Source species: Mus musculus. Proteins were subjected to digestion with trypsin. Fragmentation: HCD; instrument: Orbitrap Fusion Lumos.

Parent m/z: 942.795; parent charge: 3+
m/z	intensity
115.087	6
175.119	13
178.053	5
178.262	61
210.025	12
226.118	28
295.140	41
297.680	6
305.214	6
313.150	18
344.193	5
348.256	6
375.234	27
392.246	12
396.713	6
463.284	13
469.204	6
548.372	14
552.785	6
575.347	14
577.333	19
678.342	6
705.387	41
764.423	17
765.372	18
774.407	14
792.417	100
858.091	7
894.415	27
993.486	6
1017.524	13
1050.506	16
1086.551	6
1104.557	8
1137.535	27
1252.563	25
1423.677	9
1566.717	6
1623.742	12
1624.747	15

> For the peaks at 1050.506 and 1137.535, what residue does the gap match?
The residue matching the gap of 87.029 is serine (S), residue mass 87.032.

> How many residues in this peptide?
Peptide length = 26 residues.

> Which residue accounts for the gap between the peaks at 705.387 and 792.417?
Observed 87.030, residue mass 87.032, matched to serine (S).

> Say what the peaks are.
175.119 y1 +R; 375.234 y3 +SL; 678.342 y6 +TSD; 765.372 y7 +S; 894.415 y8 +E; 993.486 y9 +V; 1050.506 y10 +G; 1137.535 y11 +S; 1252.563 y12 +D; 1566.717 y16; 1623.742 y17 +G; 392.246 b1 +[TMTpro]-S; 463.284 b2 +A; 705.387 b4 +NQ; 792.417 b5 +S; 1017.524 b7 +PQ; 1104.557 b8 +S; 774.407 b5-H2O; 1086.551 b8-H2O; 764.423 a5; 226.118 int(PQ); 295.140 int(QSP-H2O); 313.150 int(QSP); 305.214 cleaved tag; 1624.747 y17 iso1

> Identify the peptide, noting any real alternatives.
[TMTpro]-SANQSPQSVGGSGIDSGVESTSDSLR
Match probability: 99%

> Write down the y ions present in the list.
y1, y3, y6, y7, y8, y9, y10, y11, y12, y16 and y17.

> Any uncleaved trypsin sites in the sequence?
Zero.